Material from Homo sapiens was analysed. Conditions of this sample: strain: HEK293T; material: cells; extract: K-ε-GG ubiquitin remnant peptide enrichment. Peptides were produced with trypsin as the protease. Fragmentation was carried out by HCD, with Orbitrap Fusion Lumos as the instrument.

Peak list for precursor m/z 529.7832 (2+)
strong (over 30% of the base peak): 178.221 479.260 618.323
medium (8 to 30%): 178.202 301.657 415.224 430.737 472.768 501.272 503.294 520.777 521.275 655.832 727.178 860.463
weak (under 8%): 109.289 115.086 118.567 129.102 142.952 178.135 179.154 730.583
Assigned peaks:
503.29: y5
618.32: y6
860.46: y7
430.74: y7^2+
479.26: y8^2+
415.22: y4-NH3
520.78: p-H2O^2+
521.28: p-NH3^2+
Best hit: TPK[GG]DAASVR, probability 0.99
Mods: a diglycine remnant of ubiquitin on K3
Molecular formula: C43H75N15O16
Monoisotopic mass: 1057.5516 Da
Mass error: +0.2 ppm
Bonds covered: 4 of 8
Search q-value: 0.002
Species: Homo sapiens
Observed mass: 1057.552 Da
Stretches of unproven order: A5-R9